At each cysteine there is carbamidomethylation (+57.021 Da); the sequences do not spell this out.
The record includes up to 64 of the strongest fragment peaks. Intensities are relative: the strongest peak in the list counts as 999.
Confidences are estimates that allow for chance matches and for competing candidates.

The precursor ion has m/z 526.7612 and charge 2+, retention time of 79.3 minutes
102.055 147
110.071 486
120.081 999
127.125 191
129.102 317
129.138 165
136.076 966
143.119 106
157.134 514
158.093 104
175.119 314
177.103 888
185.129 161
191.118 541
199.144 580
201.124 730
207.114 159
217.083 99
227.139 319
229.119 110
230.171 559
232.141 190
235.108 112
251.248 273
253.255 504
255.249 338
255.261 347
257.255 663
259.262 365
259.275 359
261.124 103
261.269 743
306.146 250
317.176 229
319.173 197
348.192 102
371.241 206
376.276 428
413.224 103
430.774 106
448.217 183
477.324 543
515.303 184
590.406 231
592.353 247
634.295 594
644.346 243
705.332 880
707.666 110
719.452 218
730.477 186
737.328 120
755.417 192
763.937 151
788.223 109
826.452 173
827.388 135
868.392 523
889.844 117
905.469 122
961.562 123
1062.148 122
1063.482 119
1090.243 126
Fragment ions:
ion	m/z
immonium E	102.055
immonium Y	136.076
a2	157.134
y1-NH3	158.093
y1	175.119
b2	185.129
y3	319.173
b3	348.192
y4	448.217
y5	634.295
y6	705.332
y7	868.392
Peptide: ALYAWEGSR, 0.99
Modified residues: none
Theoretical neutral mass: 1051.5087 Da
Precursor mass error: -0.8 ppm
Intensity explained: 24%
Bond coverage: 6 of 8
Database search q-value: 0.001
Source protein: Leukotriene A(4) hydrolase (MGAL_10B066083, A0A8B6ELP5)
Location: 552-560
Organism: Mytilus galloprovincialis
Measured neutral mass: 1051.508 Da

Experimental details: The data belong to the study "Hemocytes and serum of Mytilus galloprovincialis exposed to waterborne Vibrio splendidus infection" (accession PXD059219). Organism: Mytilus galloprovincialis. The sample: run type: fraction series; material: hemocytes; tmt mix: 5 control and 5 Vibrio splendidus infected pools; fraction: high pH fraction 2. The sample was digested using trypsin. MS instrument: LTQ Orbitrap Elite.